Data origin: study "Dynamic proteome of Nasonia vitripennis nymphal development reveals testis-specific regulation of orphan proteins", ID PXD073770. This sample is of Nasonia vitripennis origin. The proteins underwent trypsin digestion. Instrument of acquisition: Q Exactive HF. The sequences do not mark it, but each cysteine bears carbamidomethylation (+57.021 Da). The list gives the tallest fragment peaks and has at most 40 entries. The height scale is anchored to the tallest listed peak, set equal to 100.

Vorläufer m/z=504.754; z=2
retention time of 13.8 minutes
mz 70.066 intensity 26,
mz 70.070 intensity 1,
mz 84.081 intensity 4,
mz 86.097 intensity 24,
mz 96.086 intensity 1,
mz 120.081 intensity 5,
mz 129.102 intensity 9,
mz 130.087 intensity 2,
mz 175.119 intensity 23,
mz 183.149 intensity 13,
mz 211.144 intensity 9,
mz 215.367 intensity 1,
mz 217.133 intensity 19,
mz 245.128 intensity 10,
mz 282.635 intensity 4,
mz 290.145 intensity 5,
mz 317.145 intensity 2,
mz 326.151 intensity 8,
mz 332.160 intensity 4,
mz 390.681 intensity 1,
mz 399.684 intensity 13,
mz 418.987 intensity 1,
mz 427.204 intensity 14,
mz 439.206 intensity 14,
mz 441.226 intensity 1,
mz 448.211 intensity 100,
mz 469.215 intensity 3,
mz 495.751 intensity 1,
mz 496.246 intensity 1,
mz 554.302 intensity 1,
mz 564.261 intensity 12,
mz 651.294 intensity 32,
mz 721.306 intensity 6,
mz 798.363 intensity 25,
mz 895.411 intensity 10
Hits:
#1 IPFSHHDR (99%)
Mods: none
Formula: C45H65N15O12
Share of listed intensity explained: 95%
Backbone bonds with an ion: 7 of 7
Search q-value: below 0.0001
Observed mass: 1007.493 Da
Order taken from the database: none
Assigned peaks: 70.066 = P immonium, 86.097 = L/I immonium, 120.081 = F immonium, 175.119 = y1, 183.149 = a2, 211.144 = b2, 217.133 = PF-CO internal, 245.128 = PF internal, 282.635 = y4++, 290.145 = y2, 317.145 = y5-H2O++, 326.151 = y5++, 332.160 = PFS internal, 390.681 = y6-H2O++, 399.684 = y6++, 427.204 = y3, 439.206 = y7-H2O++, 448.211 = y7++, 469.215 = PFSH internal, 495.751 = precursor-H2O++, 564.261 = y4, 651.294 = y5, 721.306 = PFSHHD internal, 798.363 = y6, 895.411 = y7